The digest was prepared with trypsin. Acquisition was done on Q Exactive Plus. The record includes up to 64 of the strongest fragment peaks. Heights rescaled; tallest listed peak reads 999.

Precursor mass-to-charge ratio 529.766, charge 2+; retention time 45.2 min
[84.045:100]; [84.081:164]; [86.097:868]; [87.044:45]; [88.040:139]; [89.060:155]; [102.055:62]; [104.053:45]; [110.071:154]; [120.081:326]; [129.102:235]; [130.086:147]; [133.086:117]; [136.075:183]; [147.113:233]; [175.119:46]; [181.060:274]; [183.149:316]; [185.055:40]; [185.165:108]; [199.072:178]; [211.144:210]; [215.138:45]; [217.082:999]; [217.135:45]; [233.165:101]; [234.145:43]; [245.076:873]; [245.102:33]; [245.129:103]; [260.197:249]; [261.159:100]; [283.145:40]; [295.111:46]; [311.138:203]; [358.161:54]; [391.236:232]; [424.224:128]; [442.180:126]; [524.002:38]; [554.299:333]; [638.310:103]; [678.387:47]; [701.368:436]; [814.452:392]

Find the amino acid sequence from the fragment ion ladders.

The neutral mass calculated from the precursor m/z 529.766 and charge 2+ is 1057.517 Da.

y series | from C-terminus | start H2O + H+ (19.018):
y1 147.113: +128.095 = K
y2 260.197: +113.084 = L/I
y3 391.236: +131.039 = M
y4 554.299: +163.063 = Y
y5 701.368: +147.069 = F
y6 814.452: +113.084 = L/I
Mass difference, last y ion to MH+: 244.07 = possibly D + E, or M(+15.99) + P

The b series is read from the N-terminus and starts from a proton (1.007):
b2 245.076: +244.069 = possibly D + E, or M(+15.99) + P
b3 358.161: +113.085 = L/I

Sequence with mass gaps: [244.069]LFYMLK. Each L may be isoleucine.

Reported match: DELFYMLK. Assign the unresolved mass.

244.069 = DE (calculated 244.070)
The whole peptide comes to 1057.515 Da, against 1057.517 measured.

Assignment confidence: firm, 99%
Peaks accounted for: 84.05 immonium E-18; 84.08 immonium K-17; 86.10 immonium L/I; 88.04 a1; 102.06 immonium E; 104.05 immonium M; 120.08 immonium F; 129.10 y1-18; 130.09 y1-17; 136.08 immonium Y; 147.11 y1; 217.08 a2; 217.14 internal ML-28; 233.17 internal LF-28; 245.08 b2; 245.13 internal ML; 260.20 y2; 261.16 internal LF; 283.15 internal FY-28; 295.11 internal YM; 311.14 internal FY; 358.16 b3; 391.24 y3; 424.22 internal LFY; 442.18 internal FYM; 554.30 y4; 701.37 y5; 814.45 y6